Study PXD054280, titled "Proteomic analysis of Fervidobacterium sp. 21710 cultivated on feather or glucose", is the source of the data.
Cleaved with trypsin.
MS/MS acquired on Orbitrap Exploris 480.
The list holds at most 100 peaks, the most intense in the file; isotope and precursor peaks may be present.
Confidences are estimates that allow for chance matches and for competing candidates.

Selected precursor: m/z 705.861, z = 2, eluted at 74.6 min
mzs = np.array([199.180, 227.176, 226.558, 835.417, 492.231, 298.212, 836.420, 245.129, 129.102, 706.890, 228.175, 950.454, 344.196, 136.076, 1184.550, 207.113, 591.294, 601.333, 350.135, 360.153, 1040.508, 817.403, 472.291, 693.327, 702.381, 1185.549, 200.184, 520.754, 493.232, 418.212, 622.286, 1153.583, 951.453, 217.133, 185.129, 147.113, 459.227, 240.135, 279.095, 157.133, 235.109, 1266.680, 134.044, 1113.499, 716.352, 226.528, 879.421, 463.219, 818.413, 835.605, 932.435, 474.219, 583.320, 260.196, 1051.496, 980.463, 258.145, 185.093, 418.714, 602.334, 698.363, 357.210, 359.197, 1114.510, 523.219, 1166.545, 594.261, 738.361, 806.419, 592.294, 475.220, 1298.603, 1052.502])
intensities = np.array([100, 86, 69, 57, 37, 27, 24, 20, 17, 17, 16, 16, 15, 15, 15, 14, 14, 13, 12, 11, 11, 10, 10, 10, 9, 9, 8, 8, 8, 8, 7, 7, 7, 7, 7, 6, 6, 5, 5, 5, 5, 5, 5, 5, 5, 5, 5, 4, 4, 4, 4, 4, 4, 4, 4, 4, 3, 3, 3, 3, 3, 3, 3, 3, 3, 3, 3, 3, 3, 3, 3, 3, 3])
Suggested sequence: ILAYDPFVKETD
P(correct): 0.99
Molecular formula: C66H99N13O21
Theoretical neutral mass: 1409.7078 Da
Matched intensity: 73%
Cleavages seen: 8 of 11
Residues whose order the peaks leave open: K9-T11
Identified fragments: 134.044: y1, 136.076: imm(Y), 157.133: internal-LA-CO, 185.129: internal-LA, 199.180: a2, 200.184: a2 isotope, 207.113: internal-AY-CO, 217.133: internal-PF-CO, 227.176: b2, 235.109: internal-AY, 240.135: internal-KE-H2O, 245.129: internal-PF, 258.145: internal-KE, 279.095: internal-YD, 298.212: b3, 344.196: internal-PFV, 350.135: internal-AYD, 357.210: internal-VKE, 360.153: internal-DPF, 418.212: y7 2+, 418.714: y7 2+ isotope, 463.219: internal-LAYD, 472.291: internal-PFVK, 474.219: y4-H2O, 492.231: y4, 493.232: y4 isotope, 523.219: internal-YDPF, 591.294: y5, 592.294: y5 isotope, 601.333: internal-PFVKE, 602.334: internal-PFVKE isotope, 702.381: internal-PFVKET, 738.361: y6, 817.403: y7-H2O, 818.413: y7-H2O isotope, 835.417: y7, 836.420: y7 isotope, 932.435: y8-H2O, 950.454: y8, 951.453: y8 isotope, 1113.499: y9, 1114.510: y9 isotope, 1166.545: y10-H2O, 1184.550: y10, 1185.549: y10 isotope